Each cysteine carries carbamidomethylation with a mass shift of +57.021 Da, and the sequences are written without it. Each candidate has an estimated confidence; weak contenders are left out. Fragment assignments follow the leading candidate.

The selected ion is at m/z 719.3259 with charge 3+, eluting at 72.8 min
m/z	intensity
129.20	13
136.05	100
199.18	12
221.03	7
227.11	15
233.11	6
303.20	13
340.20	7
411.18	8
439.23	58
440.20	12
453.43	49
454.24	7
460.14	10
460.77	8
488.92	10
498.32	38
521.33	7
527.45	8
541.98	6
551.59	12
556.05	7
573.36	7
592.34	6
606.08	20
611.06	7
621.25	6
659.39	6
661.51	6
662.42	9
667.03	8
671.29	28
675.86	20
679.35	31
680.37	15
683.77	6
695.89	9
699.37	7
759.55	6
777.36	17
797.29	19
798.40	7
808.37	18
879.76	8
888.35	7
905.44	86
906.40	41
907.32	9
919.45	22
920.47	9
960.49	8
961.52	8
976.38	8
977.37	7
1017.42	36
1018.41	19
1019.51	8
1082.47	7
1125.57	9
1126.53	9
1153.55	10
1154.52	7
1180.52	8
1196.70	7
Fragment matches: {"immonium Y": 136.05, "y8": 905.44, "b4-H3PO4": 439.23, "y8 2+": 453.43, "y8 iso1": 906.40, "b8": 1017.42, "y6": 679.35, "b8-H3PO4": 919.45, "b6": 797.29, "b8 iso1": 1018.41, "y7": 808.37, "b14-H3PO4 2+": 777.36, "a1 or y1-H2O": 129.20, "y2": 303.20, "b4-H3PO4 iso1": 440.20, "b10-H3PO4": 1153.55, "b8-H3PO4 2+": 460.14, "y9 2+": 488.92, "b8-H3PO4 iso1": 920.47, "y9": 976.38, "b9": 1180.52, "b7": 960.49, "b10-H3PO4 iso1": 1154.52, "b6 iso1": 798.40, "b6-H3PO4": 699.37, "y8-NH3": 888.35, "b9-H3PO4": 1082.47, "y5": 592.34, "b9-H3PO4 2+": 541.98}
Sequences that fit: {"RNS(ph)VPYYGYAPESSSDRK": "99%"}
Formula: C90H135N26O34P | Precursor mass error: +8.7 ppm | Intensity explained: 64% | Backbone bonds with an ion: 9 of 17 | Source protein: BEM1-interacting protein 2 (BOI2, P39969) | Residues: 544-561 | Taxon: Saccharomyces cerevisiae | Observed mass: 2154.956 Da | Residues the ladder does not order: R1-Y6, S14-D16, R17-K18

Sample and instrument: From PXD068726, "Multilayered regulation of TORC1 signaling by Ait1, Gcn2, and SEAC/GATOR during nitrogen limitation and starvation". organism=Saccharomyces cerevisiae. Proteins were proteolysed with trypsin. The mass spectrometer used for acquisition was Orbitrap Fusion Lumos. The fragment scans are low resolution (about ±0.5 m/z).